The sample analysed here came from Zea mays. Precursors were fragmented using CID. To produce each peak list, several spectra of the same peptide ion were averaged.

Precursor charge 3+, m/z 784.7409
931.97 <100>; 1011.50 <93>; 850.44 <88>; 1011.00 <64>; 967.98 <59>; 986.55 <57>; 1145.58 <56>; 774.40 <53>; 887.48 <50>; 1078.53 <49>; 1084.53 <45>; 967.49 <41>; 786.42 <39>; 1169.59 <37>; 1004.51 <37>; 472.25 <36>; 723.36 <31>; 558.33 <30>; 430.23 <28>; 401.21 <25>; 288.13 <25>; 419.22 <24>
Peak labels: y4 = 430.23; y5 = 558.33; y7 = 774.40; y8 = 887.48; y9 = 986.55; y16++ = 850.44; y17++ = 931.97; y18++ = 967.49; y19++ = 1011.00; y20++ = 1084.53; y20+++ = 723.36; b4 = 419.22; b4-H2O = 401.21; b5-H2O = 472.25; y18++ M+1 = 967.98; y19++ M+1 = 1011.50
Interpretation: AIFSAYGDLEEAVVITDKPTGR, very likely, 90%
Chemical formula: C105H166N26O35 | Calculated monoisotopic mass: 2351.2009 Da | Share of listed intensity explained: 77% | Backbone bonds with an ion: 10 of 21 | Order not shown by the fragments: A1-I2, G7-V13, T16-D17, P19-R22